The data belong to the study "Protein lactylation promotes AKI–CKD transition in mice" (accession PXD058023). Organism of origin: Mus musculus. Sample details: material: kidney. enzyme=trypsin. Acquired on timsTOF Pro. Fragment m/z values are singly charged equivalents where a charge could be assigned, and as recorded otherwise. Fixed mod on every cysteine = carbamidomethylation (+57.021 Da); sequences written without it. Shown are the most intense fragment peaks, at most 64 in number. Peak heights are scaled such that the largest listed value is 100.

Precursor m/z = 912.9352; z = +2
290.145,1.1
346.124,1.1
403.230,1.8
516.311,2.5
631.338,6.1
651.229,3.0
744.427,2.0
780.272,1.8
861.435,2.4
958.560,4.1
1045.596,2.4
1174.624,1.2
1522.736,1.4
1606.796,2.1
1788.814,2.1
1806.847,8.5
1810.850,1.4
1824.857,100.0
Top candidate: MSSSEEESK[hydroxyisobutyryl]IDLLDR
ID confidence: 90%
Lower-ranked matches: n/a
Formula: C74H125N19O32S | Calculated monoisotopic mass: 1823.8459 Da | Precursor mass error: +5.5 ppm | Bond coverage: 9 of 14 | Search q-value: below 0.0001 | Taxon: Mus musculus | Order not shown by the fragments: M1-S2, S3-E6, D14-R15
Identified fragments:
290.145,1.1 = y2
346.124,1.1 = ?
403.230,1.8 = y3
516.311,2.5 = y4
631.338,6.1 = y5
651.229,3.0 = b6
744.427,2.0 = y6
780.272,1.8 = b7
861.435,2.4 = ?
958.560,4.1 = y7
1045.596,2.4 = y8
1174.624,1.2 = y9
1522.736,1.4 = ?
1606.796,2.1 = y13
1788.814,2.1 = ?
1806.847,8.5 = ?
1810.850,1.4 = ?
1824.857,100.0 = prec